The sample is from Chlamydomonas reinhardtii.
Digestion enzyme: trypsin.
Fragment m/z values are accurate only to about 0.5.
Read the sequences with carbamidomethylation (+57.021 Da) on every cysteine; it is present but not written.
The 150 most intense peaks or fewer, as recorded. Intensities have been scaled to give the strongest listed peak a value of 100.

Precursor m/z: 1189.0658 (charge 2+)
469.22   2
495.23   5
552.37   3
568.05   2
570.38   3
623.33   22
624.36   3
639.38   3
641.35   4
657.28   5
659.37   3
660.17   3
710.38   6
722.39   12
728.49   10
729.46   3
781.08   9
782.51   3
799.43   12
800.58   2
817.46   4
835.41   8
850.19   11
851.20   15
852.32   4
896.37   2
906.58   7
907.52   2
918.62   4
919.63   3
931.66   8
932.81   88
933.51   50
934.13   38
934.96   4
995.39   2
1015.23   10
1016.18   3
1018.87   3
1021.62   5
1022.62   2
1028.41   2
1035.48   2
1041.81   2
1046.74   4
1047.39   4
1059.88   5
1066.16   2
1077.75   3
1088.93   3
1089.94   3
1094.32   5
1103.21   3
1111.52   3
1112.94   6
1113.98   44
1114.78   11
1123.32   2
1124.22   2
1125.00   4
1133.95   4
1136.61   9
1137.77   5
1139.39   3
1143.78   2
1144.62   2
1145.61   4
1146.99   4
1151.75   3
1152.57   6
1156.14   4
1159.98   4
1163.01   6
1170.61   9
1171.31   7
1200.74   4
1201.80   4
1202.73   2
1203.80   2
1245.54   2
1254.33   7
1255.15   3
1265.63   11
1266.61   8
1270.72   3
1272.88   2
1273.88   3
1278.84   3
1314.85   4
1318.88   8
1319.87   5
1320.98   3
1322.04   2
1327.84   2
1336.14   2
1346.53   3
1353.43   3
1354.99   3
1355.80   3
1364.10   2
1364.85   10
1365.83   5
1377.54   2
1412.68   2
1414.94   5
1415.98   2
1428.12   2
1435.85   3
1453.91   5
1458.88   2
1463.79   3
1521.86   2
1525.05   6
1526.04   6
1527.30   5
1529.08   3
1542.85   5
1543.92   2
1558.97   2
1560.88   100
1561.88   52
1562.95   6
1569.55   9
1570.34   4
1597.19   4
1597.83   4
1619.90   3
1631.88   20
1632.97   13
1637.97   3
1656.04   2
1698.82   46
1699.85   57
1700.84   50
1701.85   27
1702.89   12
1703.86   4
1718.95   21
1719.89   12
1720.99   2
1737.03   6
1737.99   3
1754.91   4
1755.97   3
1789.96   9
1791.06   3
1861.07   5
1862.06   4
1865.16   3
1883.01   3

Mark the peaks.
1560.88 y13
1561.88 y13 isotope
623.33 y4
1718.95 y15
1631.88 y14
851.20 y15-H2O++
1632.97 y14 isotope
799.43 b9-H2O
1719.89 y15 isotope
722.39 y5
1265.63 y10
728.49 b8-H2O
1364.85 y11
1136.61 y9
781.08 y13++
1789.96 y16
1266.61 y10 isotope
835.41 y6
906.58 y7
1737.03 b18-H2O
1861.07 y17
1137.77 y9 isotope
1365.83 y11 isotope
495.23 y3
641.35 b7-H2O
1862.06 y17 isotope
1754.91 b18
624.36 y4 isotope
659.37 b7
1791.06 y16 isotope
1737.99 b18-H2O isotope
1637.97 b17-H2O
570.38 b6-H2O
1463.79 y12
729.46 b8-H2O isotope
1883.01 b19
1755.97 b18 isotope
1035.48 y8
800.58 b9-H2O isotope
1656.04 b17
907.52 y7 isotope

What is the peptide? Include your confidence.
TASWAAASAPVVETEALVQCCR, probability 0.99

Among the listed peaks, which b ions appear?
b7, b17, b18 and b19.